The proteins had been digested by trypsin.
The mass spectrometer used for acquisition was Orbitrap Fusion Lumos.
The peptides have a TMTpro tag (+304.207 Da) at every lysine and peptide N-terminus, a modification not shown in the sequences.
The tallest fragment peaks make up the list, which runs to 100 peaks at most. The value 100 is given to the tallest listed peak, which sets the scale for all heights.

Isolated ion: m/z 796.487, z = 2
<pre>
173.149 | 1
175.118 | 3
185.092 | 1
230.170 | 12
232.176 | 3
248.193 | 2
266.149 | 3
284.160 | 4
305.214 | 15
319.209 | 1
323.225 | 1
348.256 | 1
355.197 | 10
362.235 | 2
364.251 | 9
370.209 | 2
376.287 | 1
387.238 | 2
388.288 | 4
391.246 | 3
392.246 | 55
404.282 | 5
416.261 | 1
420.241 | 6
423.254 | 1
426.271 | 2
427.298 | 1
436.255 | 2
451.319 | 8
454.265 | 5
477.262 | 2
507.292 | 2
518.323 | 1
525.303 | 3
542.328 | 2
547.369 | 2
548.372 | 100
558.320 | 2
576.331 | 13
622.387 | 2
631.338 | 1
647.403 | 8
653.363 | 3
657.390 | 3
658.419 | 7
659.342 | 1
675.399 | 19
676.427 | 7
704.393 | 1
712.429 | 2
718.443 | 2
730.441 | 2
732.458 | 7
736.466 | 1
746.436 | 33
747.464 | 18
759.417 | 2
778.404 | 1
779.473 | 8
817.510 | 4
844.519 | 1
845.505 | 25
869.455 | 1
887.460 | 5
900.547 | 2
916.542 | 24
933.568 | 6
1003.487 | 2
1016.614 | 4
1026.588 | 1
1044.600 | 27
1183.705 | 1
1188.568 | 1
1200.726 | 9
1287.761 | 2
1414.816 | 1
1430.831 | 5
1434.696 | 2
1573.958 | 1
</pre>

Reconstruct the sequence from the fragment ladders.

The neutral mass of the precursor (m/z 796.487, 2+) is 1590.959 Da.

From the C-terminus, the y series, with water plus one proton (19.018) as its origin:
y1 451.319: +432.301 = K(+304.21)
y2 548.372: +97.053 = P
y3 676.427: +128.055 = Q
y4 747.464: +71.037 = A
y? 1200.726: +453.262 = a gap of unknown composition
Step from the final y ion to the whole peptide (MH+): 391.24 = S with the terminal +304.21

b fragments, read from the N-terminus, starting with one proton (1.007):
b1 392.246: +391.239 = S with the terminal +304.21
b3 576.331: +184.085 = a gap that could be P + S
b4 675.399: +99.068 = V
b5 746.436: +71.037 = A
b6 845.505: +99.069 = V
b7 916.542: +71.037 = A
b8 1044.600: +128.058 = Q
Subtracting water and the last b ion from MH+: 529.36 = a gap that could be K(+304.21) + P

These steps get as far as S<184.085>VAVAQPK, leaving the gaps open.

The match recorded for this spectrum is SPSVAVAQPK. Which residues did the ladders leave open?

Gap 184.085 -> PS (184.085)
Total: 1590.959 Da calculated, 1590.959 Da from the precursor.

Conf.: 0.99
Peak annotations: 451.32 [y1], 548.37 [y2], 676.43 [y3], 747.46 [y4], 1200.73 [y9], 392.25 [b1], 576.33 [b3], 675.40 [b4], 746.44 [b5], 845.51 [b6], 916.54 [b7], 1044.60 [b8], 658.42 [y3-H2O], 730.44 [y4-NH3], 900.55 [y6-NH3], 1183.71 [y9-NH3], 558.32 [b3-H2O], 657.39 [b4-H2O], 1026.59 [b8-H2O], 364.25 [a1], 647.40 [a4], 718.44 [a5], 817.51 [a6], 185.09 [internal PS], 266.15 [internal PSV-H2O], 284.16 [internal PSV], 355.20 [internal PSVA], 370.21 [internal AVAQ], 454.27 [internal PSVAV], 525.30 [internal PSVAVA], 305.21 [whole tag]